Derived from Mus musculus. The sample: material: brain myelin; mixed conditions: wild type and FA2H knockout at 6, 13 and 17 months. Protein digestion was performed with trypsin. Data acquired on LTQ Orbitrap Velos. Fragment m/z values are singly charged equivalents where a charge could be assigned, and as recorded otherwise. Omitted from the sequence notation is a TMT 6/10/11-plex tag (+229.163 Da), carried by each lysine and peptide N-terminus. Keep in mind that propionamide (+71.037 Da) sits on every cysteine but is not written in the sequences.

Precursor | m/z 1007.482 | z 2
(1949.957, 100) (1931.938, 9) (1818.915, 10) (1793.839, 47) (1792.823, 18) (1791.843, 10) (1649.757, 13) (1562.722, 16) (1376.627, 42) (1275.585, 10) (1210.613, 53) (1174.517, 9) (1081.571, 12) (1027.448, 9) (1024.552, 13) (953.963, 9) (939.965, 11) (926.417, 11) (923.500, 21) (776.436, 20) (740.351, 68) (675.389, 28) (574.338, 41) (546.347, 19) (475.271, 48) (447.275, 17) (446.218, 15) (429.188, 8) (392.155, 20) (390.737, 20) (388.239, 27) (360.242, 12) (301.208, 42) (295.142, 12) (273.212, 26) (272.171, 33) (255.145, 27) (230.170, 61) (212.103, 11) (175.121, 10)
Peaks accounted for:
740.351	y6-CH4SO
230.170	intact tag
1210.613	b10
475.271	b3
301.208	b1
1376.627	y12-CH4SO
574.338	b4
272.171	y2
675.389	b5
388.239	b2
255.145	y2-NH3
273.212	a1
923.500	b7
776.436	b6
546.347	a4
447.275	a3
1562.722	y14-CH4SO
446.218	y3
1649.757	y15-CH4SO
1024.552	b8
360.242	a2
1081.571	b9
212.103	internal PN
926.417	y8-CH4SO
1275.585	y11-CH4SO
175.121	y1
429.188	y3-NH3
Leading candidate: ASSVTTFTGEPNM[Oxidation]CPR 98%
Chemical formula: C81[13C]4H137N22[15N]O29S2
Calculated mass: 2012.9499 Da
Explained intensity: 71%
Backbone bonds with an ion: 13 of 15
From protein: Cysteine-rich protein 2 (Crip2, Q9DCT8)
Organism: Mus musculus
Neutral mass: 2012.949 Da